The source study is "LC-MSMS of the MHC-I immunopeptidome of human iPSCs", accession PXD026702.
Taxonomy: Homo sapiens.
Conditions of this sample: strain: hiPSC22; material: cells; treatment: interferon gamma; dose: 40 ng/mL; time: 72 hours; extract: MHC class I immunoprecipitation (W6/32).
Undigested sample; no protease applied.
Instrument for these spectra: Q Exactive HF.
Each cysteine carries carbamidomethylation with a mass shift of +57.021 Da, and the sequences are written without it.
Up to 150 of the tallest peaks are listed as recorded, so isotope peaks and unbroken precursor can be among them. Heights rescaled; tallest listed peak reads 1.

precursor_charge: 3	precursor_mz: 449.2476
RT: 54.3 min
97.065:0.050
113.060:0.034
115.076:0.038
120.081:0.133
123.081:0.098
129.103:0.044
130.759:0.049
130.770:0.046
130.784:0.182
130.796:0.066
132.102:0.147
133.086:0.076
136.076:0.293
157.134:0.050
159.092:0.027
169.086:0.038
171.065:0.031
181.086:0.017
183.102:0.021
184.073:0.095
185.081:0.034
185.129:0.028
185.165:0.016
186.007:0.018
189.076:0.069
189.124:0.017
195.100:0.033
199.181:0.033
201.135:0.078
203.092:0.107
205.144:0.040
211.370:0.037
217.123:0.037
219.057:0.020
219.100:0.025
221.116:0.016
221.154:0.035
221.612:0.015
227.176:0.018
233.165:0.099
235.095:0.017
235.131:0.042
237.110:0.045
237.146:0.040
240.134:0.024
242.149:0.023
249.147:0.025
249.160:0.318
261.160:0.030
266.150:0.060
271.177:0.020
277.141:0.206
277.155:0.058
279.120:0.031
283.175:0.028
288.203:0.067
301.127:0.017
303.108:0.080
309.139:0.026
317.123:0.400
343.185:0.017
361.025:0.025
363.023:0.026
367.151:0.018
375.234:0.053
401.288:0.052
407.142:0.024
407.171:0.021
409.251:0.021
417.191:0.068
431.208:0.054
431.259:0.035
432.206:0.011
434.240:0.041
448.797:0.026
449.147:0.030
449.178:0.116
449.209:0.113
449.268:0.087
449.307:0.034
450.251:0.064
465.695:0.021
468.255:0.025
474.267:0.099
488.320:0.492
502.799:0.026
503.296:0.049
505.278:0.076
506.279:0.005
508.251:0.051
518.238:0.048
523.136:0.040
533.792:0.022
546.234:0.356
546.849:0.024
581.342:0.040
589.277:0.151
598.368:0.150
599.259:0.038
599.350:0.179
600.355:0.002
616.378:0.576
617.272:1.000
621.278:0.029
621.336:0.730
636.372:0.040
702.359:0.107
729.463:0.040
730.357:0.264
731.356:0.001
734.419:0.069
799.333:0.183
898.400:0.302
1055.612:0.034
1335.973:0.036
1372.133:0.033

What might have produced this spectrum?
REMEALQSLRL (99%)

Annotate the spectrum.
617.272 is b5 | 616.378 is y5 | 488.320 is y4 | 546.234 is b4 | 730.357 is b6 | 599.350 is y5-NH3 | 589.277 is a5 | 598.368 is y5-H2O | 132.102 is y1 | 702.359 is a6 | 417.191 is b3 | 288.203 is y2 | 401.288 is y3 | 518.238 is a4 | 729.463 is y6 | 599.259 is b5-H2O | 309.139 is b5++ | 271.177 is y2-NH3 | 600.355 is y5-NH3 isotope | 731.356 is b6 isotope

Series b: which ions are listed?
b3, b4, b5 and b6.

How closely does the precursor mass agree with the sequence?
From the calculated m/z, 449.2467, an error of +1.9 ppm follows.

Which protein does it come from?
Lysine-specific demethylase 5B (KDM5B, Q9UGL1), residues 1151 to 1161.

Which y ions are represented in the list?
y1, y2, y3, y4, y5 and y6.